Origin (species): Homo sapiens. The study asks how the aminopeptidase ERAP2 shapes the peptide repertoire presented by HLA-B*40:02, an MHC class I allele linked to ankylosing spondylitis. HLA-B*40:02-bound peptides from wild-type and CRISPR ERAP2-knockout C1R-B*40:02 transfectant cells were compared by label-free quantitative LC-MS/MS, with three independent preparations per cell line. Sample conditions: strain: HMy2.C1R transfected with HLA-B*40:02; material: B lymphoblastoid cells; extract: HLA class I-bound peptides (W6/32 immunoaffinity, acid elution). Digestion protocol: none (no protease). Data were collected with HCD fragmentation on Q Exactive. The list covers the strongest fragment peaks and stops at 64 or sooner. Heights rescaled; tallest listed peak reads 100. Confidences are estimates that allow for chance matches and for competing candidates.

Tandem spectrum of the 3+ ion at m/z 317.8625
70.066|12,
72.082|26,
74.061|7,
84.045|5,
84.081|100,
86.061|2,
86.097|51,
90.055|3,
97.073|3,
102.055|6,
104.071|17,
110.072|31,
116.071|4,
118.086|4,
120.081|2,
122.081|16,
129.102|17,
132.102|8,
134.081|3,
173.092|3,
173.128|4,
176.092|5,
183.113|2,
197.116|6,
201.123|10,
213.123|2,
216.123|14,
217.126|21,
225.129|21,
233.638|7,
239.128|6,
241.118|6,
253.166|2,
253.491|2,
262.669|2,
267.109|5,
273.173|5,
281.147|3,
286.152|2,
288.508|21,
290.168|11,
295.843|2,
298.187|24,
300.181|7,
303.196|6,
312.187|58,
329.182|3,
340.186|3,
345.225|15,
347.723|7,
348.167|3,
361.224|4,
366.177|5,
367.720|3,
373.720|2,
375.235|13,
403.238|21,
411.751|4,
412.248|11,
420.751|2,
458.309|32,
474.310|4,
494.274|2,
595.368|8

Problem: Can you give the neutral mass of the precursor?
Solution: 950.566 Da, which is the difference m/z − 1.00728 multiplied by 3.

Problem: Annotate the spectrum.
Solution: 90.055 = y1 +A | 345.225 = y3 +RV | 458.309 = y4 +I | 595.368 = y5 +H | 298.187 = y5++ | 347.723 = y6++ +V | 412.248 = y7++ +E | 494.274 = b4 | 403.238 = y7-H2O++ | 241.118 = b2-NH3 | 340.186 = b3-NH3 | 239.128 = b4-NH3++ | 373.720 = b6-NH3++ | 312.187 = parent-NH3+++ | 348.167 = EVH-H2O internal | 366.177 = EVH internal | 72.082 = imm. V | 84.045 = imm. E-H2O | 84.081 = imm. K-NH3 | 86.097 = imm. L/I | 102.055 = imm. E | 110.072 = imm. H

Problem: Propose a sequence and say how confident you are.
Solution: KEVHIRVA (secure)

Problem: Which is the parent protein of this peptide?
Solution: Amidophosphoribosyltransferase (PPAT, Q06203), residues 411 to 418.